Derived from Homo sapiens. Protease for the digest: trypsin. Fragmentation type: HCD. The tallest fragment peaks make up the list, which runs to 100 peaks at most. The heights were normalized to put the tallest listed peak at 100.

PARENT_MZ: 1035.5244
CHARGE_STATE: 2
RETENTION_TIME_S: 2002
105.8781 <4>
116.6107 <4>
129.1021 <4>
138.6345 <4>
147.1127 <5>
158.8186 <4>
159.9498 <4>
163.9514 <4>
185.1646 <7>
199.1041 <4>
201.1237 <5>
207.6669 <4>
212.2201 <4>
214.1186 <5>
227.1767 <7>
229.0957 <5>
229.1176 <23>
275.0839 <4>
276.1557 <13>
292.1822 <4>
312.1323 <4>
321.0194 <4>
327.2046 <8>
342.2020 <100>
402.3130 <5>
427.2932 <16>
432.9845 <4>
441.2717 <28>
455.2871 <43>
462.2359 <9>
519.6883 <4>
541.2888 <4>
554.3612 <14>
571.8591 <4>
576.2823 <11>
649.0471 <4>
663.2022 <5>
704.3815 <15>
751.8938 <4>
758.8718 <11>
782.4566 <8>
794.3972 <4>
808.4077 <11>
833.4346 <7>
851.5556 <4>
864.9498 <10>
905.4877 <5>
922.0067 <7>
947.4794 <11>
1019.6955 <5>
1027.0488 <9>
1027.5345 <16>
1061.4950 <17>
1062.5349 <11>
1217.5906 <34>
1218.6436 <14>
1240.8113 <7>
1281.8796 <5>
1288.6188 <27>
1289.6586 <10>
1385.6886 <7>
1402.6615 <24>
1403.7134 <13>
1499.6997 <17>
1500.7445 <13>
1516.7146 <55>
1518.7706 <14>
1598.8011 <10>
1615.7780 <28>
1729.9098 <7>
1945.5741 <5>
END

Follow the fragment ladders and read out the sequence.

The neutral mass is 2069.034 Da for the 2+ precursor at m/z 1035.5244.

y ions, from the C-terminus, starting at water plus a proton (19.018):
y1 147.1127: +128.0949 = K
y2 276.1557: +129.0430 = E
y3 462.2359: +186.0802 = W
y4 576.2823: +114.0464 = N
y5 704.3815: +128.0992 = K
y? 1061.4950: +357.1135 = a stretch that the mass alone does not identify
y? 1217.5906: +156.0956 = maybe R, or G + V; order not shown
y? 1288.6188: +71.0282 = A
y? 1402.6615: +114.0427 = N
y? 1516.7146: +114.0531 = N
y? 1615.7780: +99.0634 = V
From the last y ion to the whole peptide (MH+): 454.26 = a stretch that the mass alone does not identify

In the b series, reading runs from the N-terminus and begins at a proton (1.007):
b2 229.1176: +228.1103 = maybe D + L/I, or E + V, or M + P; order not shown
b3 342.2020: +113.0844 = L/I
b4 455.2871: +113.0851 = L/I
b5 554.3612: +99.0741 = V

What the steps support is (228.1103 Da)LLVNNA(156.0956 Da)(357.1135 Da)KNWEK; they leave the rest open. Leu and Ile weigh the same, so both are written L.

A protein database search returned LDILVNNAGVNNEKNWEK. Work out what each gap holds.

228.1103 Da is LD, whose residues add up to 228.111.
156.0956 Da is GV, whose residues add up to 156.090.
357.1135 Da is NNE, whose residues add up to 357.128.
Total: 2069.054 Da calculated, 2069.034 Da from the precursor.

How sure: 0.90
Assignments:
y1-H2O	129.1021
y1	147.1127
a2	201.1237
int. VN	214.1186
int. IL	227.1767
int. NN	229.0957
b2	229.1176
y2	276.1557
int. LVN	327.2046
b3	342.2020
a4	427.2932
int. DILV	441.2717
b4	455.2871
y3	462.2359
b5	554.3612
y4	576.2823
y5	704.3815
y13++	758.8718
y14++	808.4077
y15++	864.9498
y8	1061.4950
y10	1217.5906
y11	1288.6188
y12	1402.6615
y13-NH3	1499.6997
y13	1516.7146
y14	1615.7780